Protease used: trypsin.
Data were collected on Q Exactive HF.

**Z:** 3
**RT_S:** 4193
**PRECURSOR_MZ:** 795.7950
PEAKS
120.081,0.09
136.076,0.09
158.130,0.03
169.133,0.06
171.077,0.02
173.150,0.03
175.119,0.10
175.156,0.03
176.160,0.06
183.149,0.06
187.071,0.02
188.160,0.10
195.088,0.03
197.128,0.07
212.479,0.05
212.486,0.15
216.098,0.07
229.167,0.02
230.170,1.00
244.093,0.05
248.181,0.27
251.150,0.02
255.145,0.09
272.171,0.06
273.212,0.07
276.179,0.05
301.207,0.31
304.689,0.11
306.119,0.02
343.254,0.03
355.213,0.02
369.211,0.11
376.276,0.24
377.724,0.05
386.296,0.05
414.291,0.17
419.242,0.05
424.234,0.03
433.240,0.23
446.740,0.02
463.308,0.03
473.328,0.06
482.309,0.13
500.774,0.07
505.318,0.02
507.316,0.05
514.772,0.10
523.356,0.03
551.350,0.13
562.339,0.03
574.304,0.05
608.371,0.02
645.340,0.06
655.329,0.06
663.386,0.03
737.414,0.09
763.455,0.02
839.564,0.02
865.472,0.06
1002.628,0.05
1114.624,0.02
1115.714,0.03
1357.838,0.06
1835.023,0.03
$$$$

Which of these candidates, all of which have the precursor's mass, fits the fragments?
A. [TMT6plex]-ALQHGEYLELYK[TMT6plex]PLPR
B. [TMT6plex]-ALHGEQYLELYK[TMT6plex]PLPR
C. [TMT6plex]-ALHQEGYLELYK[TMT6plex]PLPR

Option B: [TMT6plex]-ALHGEQYLELYK[TMT6plex]PLPR.

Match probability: 99%
Identified fragments: 230.170 intact tag, 301.207 b1, 433.240 b6^2+, 414.291 b2, 482.309 y4, 551.350 b3, 304.689 b4^2+, 369.211 b5^2+, 514.772 b7^2+, 175.119 y1, 737.414 b5, 136.076 imm Y, 255.145 y2-NH3, 273.212 a1, 272.171 y2, 1357.838 y9, 865.472 b6, 386.296 a2, 1002.628 y6, 276.179 b3^2+, 523.356 a3, 1835.023 y13, 1115.714 y7, 424.234 b6-H2O^2+, 195.088 int. HG, 187.071 int. GE, 763.455 int. ELYK[TMT6plex], 251.150 int. LH, 839.564 y5, 608.371 b4